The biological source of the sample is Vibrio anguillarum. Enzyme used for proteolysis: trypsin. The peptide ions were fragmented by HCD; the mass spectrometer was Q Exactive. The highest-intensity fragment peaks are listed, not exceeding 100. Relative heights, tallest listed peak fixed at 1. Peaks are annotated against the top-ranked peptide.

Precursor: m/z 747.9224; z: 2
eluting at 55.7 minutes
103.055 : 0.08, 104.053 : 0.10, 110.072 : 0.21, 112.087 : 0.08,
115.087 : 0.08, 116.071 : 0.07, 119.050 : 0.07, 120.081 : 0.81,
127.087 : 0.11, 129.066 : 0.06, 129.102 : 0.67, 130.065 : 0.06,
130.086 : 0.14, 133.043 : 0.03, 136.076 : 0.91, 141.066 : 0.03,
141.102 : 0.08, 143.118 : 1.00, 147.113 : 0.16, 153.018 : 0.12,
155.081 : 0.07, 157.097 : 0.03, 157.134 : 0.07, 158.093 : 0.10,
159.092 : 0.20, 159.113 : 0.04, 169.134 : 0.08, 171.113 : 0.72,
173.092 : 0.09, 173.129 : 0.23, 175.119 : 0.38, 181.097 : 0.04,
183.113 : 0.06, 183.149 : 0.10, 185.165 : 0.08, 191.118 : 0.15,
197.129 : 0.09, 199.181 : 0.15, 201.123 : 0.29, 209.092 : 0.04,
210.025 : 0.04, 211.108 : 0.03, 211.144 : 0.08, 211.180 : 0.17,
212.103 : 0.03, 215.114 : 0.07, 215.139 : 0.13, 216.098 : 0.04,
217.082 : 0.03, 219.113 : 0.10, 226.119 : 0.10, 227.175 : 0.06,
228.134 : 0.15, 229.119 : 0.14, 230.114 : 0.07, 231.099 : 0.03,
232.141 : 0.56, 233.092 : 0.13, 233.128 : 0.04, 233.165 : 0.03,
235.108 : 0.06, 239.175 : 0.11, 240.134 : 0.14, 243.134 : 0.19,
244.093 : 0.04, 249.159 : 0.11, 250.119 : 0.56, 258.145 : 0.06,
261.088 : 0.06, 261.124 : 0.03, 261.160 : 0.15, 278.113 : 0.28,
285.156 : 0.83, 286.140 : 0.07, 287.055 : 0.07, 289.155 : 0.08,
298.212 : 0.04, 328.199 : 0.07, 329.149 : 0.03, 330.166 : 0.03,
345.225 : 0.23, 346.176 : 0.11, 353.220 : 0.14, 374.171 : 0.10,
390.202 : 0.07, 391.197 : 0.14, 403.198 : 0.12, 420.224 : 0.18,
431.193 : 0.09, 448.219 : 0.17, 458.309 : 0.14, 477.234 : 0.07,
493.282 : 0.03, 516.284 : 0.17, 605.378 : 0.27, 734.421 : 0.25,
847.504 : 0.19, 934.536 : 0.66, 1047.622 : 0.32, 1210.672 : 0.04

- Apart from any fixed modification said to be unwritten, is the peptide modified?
  Modifications to report: none.

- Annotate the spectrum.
  112.09 imm. R-NH3, 120.08 imm. F, 136.08 imm. Y, 143.12 a2, 158.09 y1-NH3, 171.11 b2, 173.13 internal-LS-CO, 175.12 y1, 183.11 internal-LS-H2O, 199.18 internal-LI-CO, 201.12 internal-LS, 215.11 y2-NH3, 215.14 internal-LE-CO, 227.18 internal-LI, 228.13 internal-LN, 232.14 y2, 233.17 internal-FL-CO, 243.13 internal-LE, 250.12 internal-NY-CO, 261.16 internal-FL, 278.11 internal-NY, 285.16 b3, 328.20 y3-NH3, 330.17 internal-SLE, 345.23 y3, 390.20 internal-LEF, 391.20 internal-LNY, 420.22 a4, 431.19 b4-NH3, 448.22 b4, 458.31 y4, 477.23 internal-SLEF, 605.38 y5, 734.42 y6, 847.50 y7, 934.54 y8, 1047.62 y9

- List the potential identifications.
  GLNYLSLEFLIGR [confident, 99%]

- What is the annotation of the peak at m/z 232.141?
  The annotation at m/z 232.141 is y2, which stands for the last 2 residues (GR), charge 1+.